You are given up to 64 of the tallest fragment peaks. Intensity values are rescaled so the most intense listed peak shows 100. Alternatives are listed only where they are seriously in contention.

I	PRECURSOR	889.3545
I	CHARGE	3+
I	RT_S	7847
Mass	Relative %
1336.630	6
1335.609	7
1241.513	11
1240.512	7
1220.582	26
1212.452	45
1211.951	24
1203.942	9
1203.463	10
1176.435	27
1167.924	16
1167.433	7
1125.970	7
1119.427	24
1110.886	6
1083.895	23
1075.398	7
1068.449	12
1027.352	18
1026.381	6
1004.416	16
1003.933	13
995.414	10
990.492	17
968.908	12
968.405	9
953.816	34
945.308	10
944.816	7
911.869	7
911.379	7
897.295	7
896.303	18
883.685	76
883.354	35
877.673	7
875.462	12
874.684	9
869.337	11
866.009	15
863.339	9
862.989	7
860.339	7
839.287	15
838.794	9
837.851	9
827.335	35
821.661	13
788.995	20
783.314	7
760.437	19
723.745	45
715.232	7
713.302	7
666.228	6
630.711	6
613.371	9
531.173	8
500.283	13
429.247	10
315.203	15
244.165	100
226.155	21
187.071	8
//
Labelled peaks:
- 244.165: y2 +PK
- 315.203: y3 +A
- 429.247: y4 +N
- 500.283: y5 +A
- 613.371: y6 +L
- 760.437: y7 +F
- 875.462: y8 +D
- 990.492: y9 +D
- 1220.582: y11 +TE
- 837.851: y15(2+)
- 911.379: y16(2+) +F
- 968.405: y17(2+) +N
- 1003.933: y18(2+) +A
- 1068.449: y19(2+) +E
- 1125.970: y20(2+) +D
- 788.995: y21(3+) +N
- 1240.512: y22(2+) +D
- 827.335: y22(3+)
- 187.071: b2 +AD
- 531.173: b5 +DND
- 226.155: y2-18
- 995.414: y18-17(2+)
- 883.354: precursor-18(3+)
- 883.685: precursor-17(3+)
- 968.908: y17(2+)+i
Interpretation: ADDNDEANFGPFDTEDDFLANAPK, carrying a calcium ion in place of two protons (+37.947 Da) at an undetermined site
Probability: 90%

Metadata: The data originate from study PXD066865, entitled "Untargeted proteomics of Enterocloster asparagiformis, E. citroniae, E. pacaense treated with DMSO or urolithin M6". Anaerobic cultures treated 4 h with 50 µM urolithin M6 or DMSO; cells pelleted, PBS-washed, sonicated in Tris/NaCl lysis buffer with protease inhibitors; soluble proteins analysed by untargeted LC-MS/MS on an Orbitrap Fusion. Sample details: material: cell lysate; treatment: vehicle (DMSO); time: 4 h. The protein sample was treated with trypsin for digestion. Measurements were performed with Orbitrap Fusion as the instrument.